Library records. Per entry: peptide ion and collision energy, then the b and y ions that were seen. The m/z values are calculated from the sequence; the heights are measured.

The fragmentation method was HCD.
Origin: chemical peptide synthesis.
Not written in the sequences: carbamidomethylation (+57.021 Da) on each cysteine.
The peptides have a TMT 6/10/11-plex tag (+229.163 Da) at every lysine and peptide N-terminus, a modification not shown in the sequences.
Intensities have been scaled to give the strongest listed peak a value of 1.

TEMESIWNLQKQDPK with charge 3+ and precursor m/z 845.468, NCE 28
331.218, 0.050 b(1)
376.276, 0.180 y(1)
460.260, 0.090 b(2)
473.328, 1.000 y(2)
537.340, 0.030 y(5)++
588.355, 0.040 y(3)
591.301, 0.030 b(3)
601.369, 0.070 y(6)++
657.911, 0.020 y(7)++
714.932, 0.020 y(8)++
716.414, 0.050 y(4)
720.344, 0.080 b(4)
807.376, 0.100 b(5)
807.972, 0.040 y(9)++
908.030, 0.040 y(11)++
909.995, 0.050 b(11)++
920.460, 0.120 b(6)
972.551, 0.030 y(12)++
974.024, 0.040 b(12)++
1031.538, 0.490 b(13)++
1038.072, 0.020 y(13)++
1073.672, 0.030 y(5)
1106.539, 0.050 b(7)
1201.730, 0.020 y(6)
1220.582, 0.070 b(8)
1461.724, 0.040 b(10)

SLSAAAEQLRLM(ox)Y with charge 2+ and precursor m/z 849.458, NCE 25
317.202, 0.710 b(1)
329.117, 0.240 y(2)
430.286, 0.760 b(2)
442.201, 0.170 y(3)
517.318, 0.480 b(3)
588.355, 0.460 b(4)
598.302, 0.170 y(4)
628.862, 0.740 b(10)++
659.393, 0.490 b(5)
685.404, 0.290 b(11)++
711.386, 0.100 y(5)
730.430, 0.420 b(6)
758.921, 1.000 b(12)++
839.444, 0.550 y(6)
859.472, 0.610 b(7)
968.487, 0.130 y(7)
987.531, 0.180 b(8)
1039.524, 0.190 y(8)
1100.615, 0.110 b(9)
1110.561, 0.190 y(9)
1181.598, 0.160 y(10)
1268.630, 0.220 y(11)
1381.714, 0.120 y(12)

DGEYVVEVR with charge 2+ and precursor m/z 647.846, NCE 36
175.119, 0.420 y(1)
274.187, 1.000 y(2)
345.197, 0.190 b(1)
402.219, 0.040 b(2)
403.230, 0.040 y(3)
502.298, 0.030 y(4)
531.261, 0.250 b(3)
601.367, 0.030 y(5)
694.325, 0.480 b(4)
764.430, 0.140 y(6)
793.393, 0.630 b(5)
892.461, 0.380 b(6)
893.473, 0.050 y(7)
950.494, 0.390 y(8)
1021.504, 0.610 b(7)
1120.572, 0.090 b(8)

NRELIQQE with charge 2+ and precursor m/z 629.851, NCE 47
148.060, 0.545 y(1)
276.119, 0.182 y(2)
344.213, 0.500 b(1)
371.724, 1.000 b(4)++
404.178, 0.045 y(3)
428.266, 0.500 b(5)++
492.295, 0.273 b(6)++
500.314, 0.409 b(2)
556.325, 0.091 b(7)++
629.357, 0.773 b(3)
630.346, 0.318 y(5)
742.441, 0.682 b(4)
855.525, 0.318 b(5)
915.489, 0.091 y(7)

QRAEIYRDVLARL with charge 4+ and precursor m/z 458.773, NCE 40
132.102, 0.206 y(1)
257.669, 0.235 b(2)++
288.203, 0.088 y(2)
293.187, 0.059 b(3)++
343.713, 0.294 y(6)++
357.708, 0.794 b(4)++
358.229, 0.323 b(1)
359.240, 1.000 y(3)
373.561, 0.118 y(9)+++
382.891, 0.177 b(7)+++
414.250, 0.265 b(5)++
421.233, 0.706 b(8)+++
454.256, 0.088 b(9)+++
472.324, 0.529 y(4)
491.951, 0.177 b(10)+++
492.288, 0.206 y(12)+++
495.782, 0.235 b(6)++
503.296, 0.559 y(8)++
515.630, 0.147 b(11)+++
559.838, 0.177 y(9)++
571.393, 0.265 y(5)
624.359, 0.118 y(10)++
659.878, 0.177 y(11)++
686.420, 0.265 y(6)

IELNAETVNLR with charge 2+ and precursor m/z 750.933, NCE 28
175.119, 0.760 y(1)
288.203, 0.120 y(2)
343.254, 0.970 b(1)
402.246, 0.120 y(3)
472.297, 0.870 b(2)
501.314, 0.090 y(4)
585.381, 0.390 b(3)
602.362, 0.680 y(5)
699.424, 0.200 b(4)
731.405, 0.200 y(6)
770.461, 0.310 b(5)
802.442, 0.200 y(7)
899.504, 0.680 b(6)
916.485, 0.490 y(8)
1000.551, 0.290 b(7)
1029.569, 0.640 y(9)
1099.620, 0.260 b(8)
1158.611, 1.000 y(10)
1213.663, 0.300 b(9)
1326.747, 0.250 b(10)

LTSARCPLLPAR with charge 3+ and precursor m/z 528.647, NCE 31
175.119, 0.660 y(1)
333.719, 0.130 y(6)++
343.209, 0.210 y(3)
343.254, 0.090 b(1)
379.740, 0.510 b(5)++
413.734, 0.070 y(7)++
444.302, 0.050 b(2)
456.293, 0.160 y(4)
459.755, 0.310 b(6)++
527.303, 0.020 y(9)++
531.334, 0.090 b(3)
564.823, 0.270 b(8)++
569.377, 0.090 y(5)
570.819, 0.040 y(10)++
602.371, 0.120 b(4)
621.366, 1.000 b(9)++
666.430, 0.650 y(6)
669.892, 0.150 b(10)++
705.410, 0.680 b(11)++
826.460, 0.270 y(7)
1241.724, 0.020 b(9)

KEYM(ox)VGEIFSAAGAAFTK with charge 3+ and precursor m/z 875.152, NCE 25
376.276, 0.222 y(1)
477.323, 0.333 y(2)
624.392, 0.444 y(3)
656.355, 0.222 b(7)++
695.429, 0.444 y(4)
712.897, 0.444 b(8)++
766.466, 0.222 y(5)
786.431, 0.444 b(9)++
823.488, 0.667 y(6)
829.947, 0.333 b(10)++
865.465, 0.556 b(11)++
894.525, 0.444 y(7)
900.984, 1.000 b(12)++
929.495, 0.444 b(13)++
965.013, 0.667 b(14)++
1000.532, 0.556 b(15)++
1052.594, 0.222 y(9)
1074.066, 0.222 b(16)++
1124.590, 0.111 b(17)++
1199.662, 0.222 y(10)

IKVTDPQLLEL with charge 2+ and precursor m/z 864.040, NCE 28
261.145, 0.030 y(2)
343.254, 0.030 b(1)
374.229, 0.030 y(3)
487.313, 0.020 y(4)
508.331, 0.780 b(5)++
556.858, 0.020 b(6)++
620.887, 0.450 b(7)++
677.429, 1.000 b(8)++
700.512, 0.020 b(2)
712.424, 0.200 y(6)
733.971, 0.900 b(9)++
798.492, 0.920 b(10)++
900.628, 0.020 b(4)
1015.655, 0.250 b(5)
1240.767, 0.030 b(7)
1353.851, 0.030 b(8)
1466.935, 0.010 b(9)

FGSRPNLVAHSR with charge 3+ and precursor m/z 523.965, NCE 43
175.119, 1.000 y(1)
262.151, 0.260 y(2)
339.200, 0.180 b(4)++
377.239, 0.200 b(1)
399.210, 0.250 y(3)
434.260, 0.190 b(2)
444.748, 0.140 b(6)++
470.247, 0.690 y(4)
501.290, 0.140 b(7)++
521.292, 0.290 b(3)
550.824, 0.570 b(8)++
569.315, 0.540 y(5)
586.343, 0.470 b(9)++
597.329, 0.140 y(11)++
682.399, 0.240 y(6)
796.442, 0.170 y(7)
893.495, 0.700 y(8)
1171.678, 0.120 b(9)

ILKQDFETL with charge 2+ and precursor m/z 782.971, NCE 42
132.102, 0.040 y(1)
233.150, 0.050 y(2)
343.254, 0.460 b(1)
456.338, 0.210 b(2)
471.331, 0.100 b(4)++
528.845, 1.000 b(5)++
602.379, 0.090 b(6)++
666.900, 0.140 b(7)++
717.424, 0.020 b(8)++
813.596, 0.020 b(3)
1056.682, 0.030 b(5)
1109.604, 0.040 y(7)
1222.688, 0.040 y(8)

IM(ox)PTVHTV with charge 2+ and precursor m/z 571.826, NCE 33
110.071, 1.000 H immonium
118.086, 0.010 y(1)
219.134, 0.200 y(2)
343.254, 0.110 b(1)
356.193, 0.310 y(3)
455.261, 0.020 y(4)
462.762, 0.660 b(6)++
490.290, 0.330 b(2)
513.286, 0.420 b(7)++
556.309, 0.010 y(5)
653.362, 0.020 y(6)
688.390, 0.170 b(4)
787.459, 0.660 b(5)
924.517, 0.060 b(6)

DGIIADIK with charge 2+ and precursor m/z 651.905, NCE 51
345.197, 0.640 b(1)
376.276, 0.230 y(1)
402.219, 1.000 b(2)
489.360, 0.180 y(2)
515.303, 0.450 b(3)
604.387, 0.030 y(3)
628.387, 0.100 b(4)
675.424, 0.030 y(4)
699.424, 0.040 b(5)
814.451, 0.080 b(6)